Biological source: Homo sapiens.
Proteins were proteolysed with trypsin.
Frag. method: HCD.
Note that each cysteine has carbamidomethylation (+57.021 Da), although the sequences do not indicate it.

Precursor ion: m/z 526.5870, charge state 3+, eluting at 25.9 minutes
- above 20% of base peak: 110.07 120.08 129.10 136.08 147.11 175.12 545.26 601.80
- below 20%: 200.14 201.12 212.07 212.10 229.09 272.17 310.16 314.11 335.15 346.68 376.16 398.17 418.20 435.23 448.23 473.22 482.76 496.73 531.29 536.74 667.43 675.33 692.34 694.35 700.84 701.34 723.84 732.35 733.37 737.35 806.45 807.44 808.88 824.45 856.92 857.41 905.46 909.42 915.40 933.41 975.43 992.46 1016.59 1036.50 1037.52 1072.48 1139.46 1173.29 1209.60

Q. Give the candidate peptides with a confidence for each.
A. NNFLPNADMETRR
Match probability: 0.99
Other possibilities: none

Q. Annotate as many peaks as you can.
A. immonium F at 120.08, y1 at 175.12, b2-NH3 at 212.07, int(PN) at 212.10, b2 at 229.09, y5++ at 346.68, b3 at 376.16, int(PNAD) at 398.17, y8++ at 496.73, y9-NH3++ at 536.74, y9++ at 545.26, y10++ at 601.80, y11++ at 675.33, y5 at 692.34, y12-NH3++ at 723.84, y12++ at 732.35, y8-NH3 at 975.43, y8 at 992.46, y9-NH3 at 1072.48

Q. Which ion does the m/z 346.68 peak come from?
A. Assignment for m/z 346.68: y5++, i.e. the last 5 residues (METRR), charge 2+.

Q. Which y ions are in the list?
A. y1, y5, y8, y9, y10, y11 and y12.

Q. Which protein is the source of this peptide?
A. Ubiquitin carboxyl-terminal hydrolase 9X (USP9X, Q93008), residues 1133 to 1145.